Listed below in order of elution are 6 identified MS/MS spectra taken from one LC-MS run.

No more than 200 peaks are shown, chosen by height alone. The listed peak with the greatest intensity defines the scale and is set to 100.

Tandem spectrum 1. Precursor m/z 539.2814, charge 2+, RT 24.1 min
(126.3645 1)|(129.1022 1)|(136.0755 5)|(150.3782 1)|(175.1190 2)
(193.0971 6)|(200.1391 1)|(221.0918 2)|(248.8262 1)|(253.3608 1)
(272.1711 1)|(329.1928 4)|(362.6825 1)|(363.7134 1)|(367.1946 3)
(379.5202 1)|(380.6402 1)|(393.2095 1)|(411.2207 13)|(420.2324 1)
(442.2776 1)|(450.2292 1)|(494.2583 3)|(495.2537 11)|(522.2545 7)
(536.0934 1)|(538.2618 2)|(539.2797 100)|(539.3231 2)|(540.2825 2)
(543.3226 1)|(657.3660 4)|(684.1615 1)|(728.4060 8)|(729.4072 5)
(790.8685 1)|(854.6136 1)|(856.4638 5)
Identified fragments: 136.0755 (immonium Y) | 175.1190 (y1+) | 193.0971 (a2+) | 221.0918 (b2+) | 272.1711 (y2+) | 329.1928 (y3+) | 442.2776 (y4+) | 543.3226 (y5+) | 657.3660 (y6+) | 728.4060 (y7+) | 729.4072 (y7+ isotope) | 856.4638 (y8+)
Possible identities:
  GYQANTLGPR with an M+1 precursor, 99%
Intensity explained: 22%
Bonds covered: 8 of 9
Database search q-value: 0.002
Residues whose order the peaks leave open: G1-Y2

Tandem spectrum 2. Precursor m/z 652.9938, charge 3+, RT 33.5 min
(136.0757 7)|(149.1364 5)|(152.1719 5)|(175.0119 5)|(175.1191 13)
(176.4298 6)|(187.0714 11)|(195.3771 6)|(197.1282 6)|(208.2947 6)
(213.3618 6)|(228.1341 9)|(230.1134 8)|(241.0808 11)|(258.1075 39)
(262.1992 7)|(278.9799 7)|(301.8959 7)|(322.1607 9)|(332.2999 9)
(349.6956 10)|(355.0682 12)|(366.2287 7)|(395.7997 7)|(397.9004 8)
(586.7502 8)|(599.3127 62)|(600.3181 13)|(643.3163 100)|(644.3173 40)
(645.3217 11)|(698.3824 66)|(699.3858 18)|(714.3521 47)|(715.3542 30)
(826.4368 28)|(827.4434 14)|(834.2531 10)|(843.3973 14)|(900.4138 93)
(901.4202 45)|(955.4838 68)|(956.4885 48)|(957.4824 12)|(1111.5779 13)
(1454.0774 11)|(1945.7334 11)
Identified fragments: 175.1191 (y1+) | 187.0714 (internal-GE) | 228.1341 (internal-VQ) | 230.1134 (internal-QE-CO) | 258.1075 (internal-QE) | 322.1607 (y5++) | 349.6956 (b6++) | 599.3127 (b5+) | 600.3181 (b5+ isotope) | 643.3163 (y5+) | 644.3173 (y5+ isotope) | 645.3217 (y5+ 2nd isotope) | 698.3824 (b6+) | 699.3858 (b6+ isotope) | 714.3521 (y6+) | 715.3542 (y6+ isotope) | 826.4368 (b7+) | 827.4434 (b7+ isotope) | 843.3973 (y7+) | 900.4138 (y8+) | 901.4202 (y8+ isotope) | 955.4838 (b8+) | 956.4885 (b8+ isotope) | 1111.5779 (b10+)
Possible identities:
  REEIAVQEVGEAPNQER with an M+3 precursor, 99%
Intensity explained: 82%
Bonds covered: 9 of 16
Residues whose order the peaks leave open: R1-A5, P13-E16

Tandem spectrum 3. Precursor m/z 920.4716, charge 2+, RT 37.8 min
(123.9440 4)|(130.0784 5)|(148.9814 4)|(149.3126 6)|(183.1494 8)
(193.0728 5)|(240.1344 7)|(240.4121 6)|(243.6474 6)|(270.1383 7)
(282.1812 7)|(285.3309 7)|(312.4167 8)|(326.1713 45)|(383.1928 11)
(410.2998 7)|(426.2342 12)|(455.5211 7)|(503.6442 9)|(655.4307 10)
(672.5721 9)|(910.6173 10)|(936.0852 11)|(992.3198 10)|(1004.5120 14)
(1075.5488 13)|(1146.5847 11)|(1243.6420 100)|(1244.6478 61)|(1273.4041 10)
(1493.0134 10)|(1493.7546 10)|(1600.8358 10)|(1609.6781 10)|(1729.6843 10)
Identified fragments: 240.1344 (b3+) | 282.1812 (internal-APL) | 326.1713 (internal-PLD) | 383.1928 (internal-PLDG) | 1004.5120 (y10+) | 1075.5488 (y11+) | 1146.5847 (y12+) | 1243.6420 (y13+) | 1244.6478 (y13+ isotope)
Possible identities:
  AAPLDGAPAAGATTATQAQR with an M+1 precursor, 90%
Intensity explained: 56%
Bonds covered: 5 of 19
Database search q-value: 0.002
Residues whose order the peaks leave open: A1-P3, L4-A7, G11-R20

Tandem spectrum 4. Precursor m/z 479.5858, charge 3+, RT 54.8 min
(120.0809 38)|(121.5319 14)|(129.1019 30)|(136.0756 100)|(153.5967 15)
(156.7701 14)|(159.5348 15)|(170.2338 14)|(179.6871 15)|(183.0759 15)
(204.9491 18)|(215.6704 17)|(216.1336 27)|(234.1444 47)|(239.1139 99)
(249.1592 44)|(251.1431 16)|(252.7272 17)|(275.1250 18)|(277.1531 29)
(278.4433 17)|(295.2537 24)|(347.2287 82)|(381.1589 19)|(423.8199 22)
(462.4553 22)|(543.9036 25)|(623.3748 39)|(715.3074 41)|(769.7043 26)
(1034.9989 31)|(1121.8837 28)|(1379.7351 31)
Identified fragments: 120.0809 (immonium F) | 129.1019 (y1-H2O+) | 136.0756 (immonium Y) | 216.1336 (y2-H2O+) | 234.1444 (y2+) | 239.1139 (b2+) | 249.1592 (internal-YI-CO) | 277.1531 (internal-YI) | 347.2287 (y3+) | 623.3748 (y5+) | 715.3074 (b6+)
Possible identities:
  THFEAEVYILSK, 90%
Intensity explained: 57%
Bonds covered: 5 of 11
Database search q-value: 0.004
Residues whose order the peaks leave open: T1-H2, F3-E6, Y8-I9, S11-K12

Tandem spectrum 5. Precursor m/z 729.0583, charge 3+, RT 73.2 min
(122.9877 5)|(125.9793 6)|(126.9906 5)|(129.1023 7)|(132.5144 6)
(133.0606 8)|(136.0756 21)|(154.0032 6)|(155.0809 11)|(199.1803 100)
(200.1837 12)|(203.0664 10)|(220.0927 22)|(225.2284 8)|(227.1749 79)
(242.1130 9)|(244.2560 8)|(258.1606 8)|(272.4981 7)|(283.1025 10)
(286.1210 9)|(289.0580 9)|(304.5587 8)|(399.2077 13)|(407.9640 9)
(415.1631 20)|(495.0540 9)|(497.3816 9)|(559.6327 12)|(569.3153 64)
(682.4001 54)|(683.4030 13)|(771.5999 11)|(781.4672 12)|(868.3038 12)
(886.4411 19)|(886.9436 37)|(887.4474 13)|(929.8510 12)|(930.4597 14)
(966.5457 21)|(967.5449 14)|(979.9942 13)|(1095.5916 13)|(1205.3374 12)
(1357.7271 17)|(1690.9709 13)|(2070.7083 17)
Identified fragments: 136.0756 (immonium Y) | 155.0809 (internal-PG) | 199.1803 (a2+) | 200.1837 (a2+ isotope) | 227.1749 (b2+) | 242.1130 (internal-SPG) | 286.1210 (internal-PGM) | 399.2077 (y3+) | 415.1631 (internal-PGME) | 569.3153 (y5+) | 682.4001 (y6+) | 683.4030 (y6+ isotope) | 781.4672 (y7+) | 886.4411 (y16++) | 886.9436 (y16++ isotope) | 887.4474 (y16++ 2nd isotope) | 966.5457 (y9+) | 967.5449 (y9+ isotope) | 1095.5916 (y10+) | 1357.7271 (y12+)
Possible identities:
  LLVSPGMEVYEGQVIGIHSR with an M+1 precursor, 90%
Intensity explained: 67%
Bonds covered: 9 of 19
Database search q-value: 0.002
Residues whose order the peaks leave open: V3-S4, P5-E8, V9-Y10, G12-Q13, G16-I17, H18-R20

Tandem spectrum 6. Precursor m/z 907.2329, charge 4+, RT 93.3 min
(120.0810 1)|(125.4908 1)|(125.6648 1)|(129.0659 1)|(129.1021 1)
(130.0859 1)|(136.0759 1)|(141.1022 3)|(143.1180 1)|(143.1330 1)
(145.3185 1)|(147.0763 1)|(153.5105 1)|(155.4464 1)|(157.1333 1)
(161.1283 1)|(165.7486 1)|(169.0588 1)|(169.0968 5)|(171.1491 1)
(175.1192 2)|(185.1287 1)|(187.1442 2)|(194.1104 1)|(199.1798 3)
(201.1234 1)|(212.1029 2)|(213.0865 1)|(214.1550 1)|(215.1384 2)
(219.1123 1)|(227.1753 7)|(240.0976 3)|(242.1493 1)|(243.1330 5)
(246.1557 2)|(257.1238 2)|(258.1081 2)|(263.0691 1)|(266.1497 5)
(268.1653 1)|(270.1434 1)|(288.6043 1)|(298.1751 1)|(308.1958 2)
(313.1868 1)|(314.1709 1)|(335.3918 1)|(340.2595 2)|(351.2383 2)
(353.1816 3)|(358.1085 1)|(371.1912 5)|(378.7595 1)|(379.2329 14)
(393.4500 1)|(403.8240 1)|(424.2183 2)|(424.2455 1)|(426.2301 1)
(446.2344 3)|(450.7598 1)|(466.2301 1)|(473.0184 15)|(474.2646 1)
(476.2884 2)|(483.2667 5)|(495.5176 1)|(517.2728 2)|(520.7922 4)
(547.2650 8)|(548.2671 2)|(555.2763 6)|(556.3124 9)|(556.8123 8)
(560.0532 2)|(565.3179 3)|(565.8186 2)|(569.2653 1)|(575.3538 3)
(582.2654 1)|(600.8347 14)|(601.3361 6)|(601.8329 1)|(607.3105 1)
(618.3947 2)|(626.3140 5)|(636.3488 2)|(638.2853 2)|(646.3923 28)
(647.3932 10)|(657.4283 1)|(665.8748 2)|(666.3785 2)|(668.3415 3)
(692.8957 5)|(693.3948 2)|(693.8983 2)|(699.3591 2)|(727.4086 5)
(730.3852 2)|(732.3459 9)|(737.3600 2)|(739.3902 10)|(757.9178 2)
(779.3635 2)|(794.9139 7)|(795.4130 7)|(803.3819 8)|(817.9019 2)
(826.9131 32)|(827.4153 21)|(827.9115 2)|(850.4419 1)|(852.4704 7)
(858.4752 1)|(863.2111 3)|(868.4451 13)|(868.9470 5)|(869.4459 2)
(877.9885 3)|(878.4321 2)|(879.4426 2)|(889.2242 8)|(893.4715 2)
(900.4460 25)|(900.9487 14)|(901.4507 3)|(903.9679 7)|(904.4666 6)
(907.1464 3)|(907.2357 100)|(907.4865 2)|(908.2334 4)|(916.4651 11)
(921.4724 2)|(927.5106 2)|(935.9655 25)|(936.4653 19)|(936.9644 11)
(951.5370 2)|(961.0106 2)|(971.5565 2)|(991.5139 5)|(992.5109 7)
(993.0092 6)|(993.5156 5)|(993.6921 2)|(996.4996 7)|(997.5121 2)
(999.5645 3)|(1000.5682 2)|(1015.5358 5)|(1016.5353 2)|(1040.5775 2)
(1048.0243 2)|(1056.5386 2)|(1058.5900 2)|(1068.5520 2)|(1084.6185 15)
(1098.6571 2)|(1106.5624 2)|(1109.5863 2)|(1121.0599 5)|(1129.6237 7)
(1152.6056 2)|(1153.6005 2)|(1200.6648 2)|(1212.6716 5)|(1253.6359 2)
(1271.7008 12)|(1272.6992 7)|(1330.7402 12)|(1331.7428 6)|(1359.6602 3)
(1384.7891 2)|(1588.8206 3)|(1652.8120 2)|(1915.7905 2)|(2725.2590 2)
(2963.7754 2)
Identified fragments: 120.0810 (immonium F) | 129.0659 (internal-AG) | 141.1022 (a2+) | 157.1333 (internal-AL-CO) | 169.0968 (b2+) | 175.1192 (y1+) | 185.1287 (internal-AL) | 201.1234 (internal-LS) | 213.0865 (internal-PD) | 214.1550 (internal-QL-CO) | 215.1384 (internal-LE-CO) | 219.1123 (internal-AF) | 240.0976 (internal-EQ-H2O) | 242.1493 (internal-QL) | 243.1330 (internal-LE) | 246.1557 (y2+) | 257.1238 (internal-AGQ) | 258.1081 (internal-EQ) | 266.1497 (b3+) | 268.1653 (internal-PAV) | 308.1958 (internal-PPL) | 313.1868 (internal-QLA) | 314.1709 (internal-ALE) | 351.2383 (a4+) | 353.1816 (internal-LEQ-H2O) | 371.1912 (internal-LEQ) | 379.2329 (b4+) | 476.2884 (b5+) | 483.2667 (y5-CH4SO+) | 547.2650 (y5+) | 548.2671 (y5+ isotope) | 555.2763 (internal-PDLSAA) | 575.3538 (internal-PPLPAV) | 618.3947 (a7+) | 638.2853 (internal-PSSQTH) | 646.3923 (b7+) | 647.3932 (b7+ isotope) | 732.3459 (y7+) | 739.3902 (y8-CH4SO+) | 794.9139 (y16-CH4SO++) | 795.4130 (y16-CH4SO++ isotope) | 803.3819 (y8+) | 817.9019 (y16-H2O++) | 826.9131 (y16++) | 827.4153 (y16++ isotope) | 827.9115 (y16++ 2nd isotope) | 852.4704 (y9-CH4SO+) | 858.4752 (b9+) | 868.4451 (y17-CH4SO++) | 868.9470 (y17-CH4SO++ isotope) | 869.4459 (y17-CH4SO++ 2nd isotope) | 900.4460 (y17++) | 900.9487 (y17++ isotope) | 901.4507 (y17++ 2nd isotope) | 903.9679 (y18-CH4SO++) | 904.4666 (y18-CH4SO++ isotope) | 916.4651 (y9+) | 935.9655 (y18++) | 936.4653 (y18++ isotope) | 936.9644 (y18++ 2nd isotope) | 951.5370 (y10-CH4SO+) | 971.5565 (b10+) | 992.5109 (y19++) | 993.0092 (y19++ isotope) | 993.5156 (y19++ 2nd isotope) | 1015.5358 (y10+) | 1016.5353 (y10+ isotope) | 1040.5775 (b11-H2O+) | 1048.0243 (y20-NH3++) | 1056.5386 (y20++) | 1058.5900 (b11+) | 1121.0599 (y21++) | 1129.6237 (b12+) | 1152.6056 (y11+) | 1153.6005 (y11+ isotope) | 1200.6648 (b13+) | 1253.6359 (y12+) | 1271.7008 (b14+) | 1272.6992 (b14+ isotope) | 1384.7891 (b15+) | 1588.8206 (y16-CH4SO+) | 1652.8120 (y16+)
Possible identities:
  APPLPAVPDLSAAALEQLAFPSSQTHVLAGQPGM(+15.99)AR with an M+1 precursor, 85%
Intensity explained: 55%
Bonds covered: 26 of 35
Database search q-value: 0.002
Residues whose order the peaks leave open: A1-P2, A6-V7, P8-D9, P21-Q24, G30-Q31, P32-M34

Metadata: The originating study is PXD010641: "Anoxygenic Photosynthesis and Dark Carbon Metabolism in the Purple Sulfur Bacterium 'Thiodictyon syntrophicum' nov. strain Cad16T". Taxon: Candidatus Thiodictyon syntrophicum str. Cad16. Sample details: strain: Cad16T; genome: GCA_002813775.1; material: cells from in situ dialysis bag culture; medium: autotrophic Pfennig's medium II; setting: Lake Cadagno chemocline, in situ. Protease: trypsin. These are HCD spectra acquired on Q Exactive.